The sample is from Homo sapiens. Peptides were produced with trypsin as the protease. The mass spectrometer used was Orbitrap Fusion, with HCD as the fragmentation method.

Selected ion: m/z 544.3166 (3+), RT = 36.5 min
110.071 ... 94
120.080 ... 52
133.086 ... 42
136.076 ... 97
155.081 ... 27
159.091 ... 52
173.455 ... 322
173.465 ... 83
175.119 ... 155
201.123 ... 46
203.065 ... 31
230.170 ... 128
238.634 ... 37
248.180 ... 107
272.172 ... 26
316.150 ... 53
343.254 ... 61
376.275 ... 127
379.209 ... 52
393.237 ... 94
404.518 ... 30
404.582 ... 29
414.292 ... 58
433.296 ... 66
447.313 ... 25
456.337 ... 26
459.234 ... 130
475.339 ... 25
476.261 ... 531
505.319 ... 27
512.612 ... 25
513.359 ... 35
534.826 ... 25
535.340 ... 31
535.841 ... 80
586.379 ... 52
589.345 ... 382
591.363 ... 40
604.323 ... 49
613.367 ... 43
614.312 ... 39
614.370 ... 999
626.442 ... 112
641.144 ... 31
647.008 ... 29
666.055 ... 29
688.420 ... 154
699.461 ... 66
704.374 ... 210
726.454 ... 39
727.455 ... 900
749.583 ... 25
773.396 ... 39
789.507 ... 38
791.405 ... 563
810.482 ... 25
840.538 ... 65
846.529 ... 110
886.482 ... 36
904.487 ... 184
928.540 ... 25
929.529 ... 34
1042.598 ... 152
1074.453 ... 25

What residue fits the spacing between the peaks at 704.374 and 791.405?
The residue matching the gap of 87.031 is serine (S), residue mass 87.032.

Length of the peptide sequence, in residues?
It has 13 residues.

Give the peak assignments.
| m/z | ion |
|---|---|
| 175.12 | y1 |
| 379.21 | y3 |
| 476.26 | y4 |
| 238.63 | y4^2 |
| 589.35 | y5 |
| 704.37 | y6 |
| 791.41 | y7 |
| 904.49 | y8 |
| 343.25 | b1 |
| 414.29 | b2 |
| 614.37 | b4 |
| 727.46 | b5 |
| 840.54 | b6 |
| 1042.60 | b8 |
| 459.23 | y4-NH3 |
| 773.40 | y7-H2O |
| 886.48 | y8-H2O |
| 586.38 | a4 |
| 699.46 | a5 |
| 155.08 | int. PG |
| 201.12 | int. LS |
| 203.07 | int. SD |
| 316.15 | int. LSD |
| 120.08 | imm F |
| 230.17 | cleaved tag |

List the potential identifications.
[TMT6plex]-IAEALLSDLPGFR 0.99

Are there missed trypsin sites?
There are none.

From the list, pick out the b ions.
b1, b2, b4, b5, b6 and b8.

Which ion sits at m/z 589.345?
Peak m/z 589.345 -> y5: the last 5 residues (LPGFR), charge 1+.

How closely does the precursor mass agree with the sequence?
Theory gives m/z 544.3170; the error is then -0.8 ppm.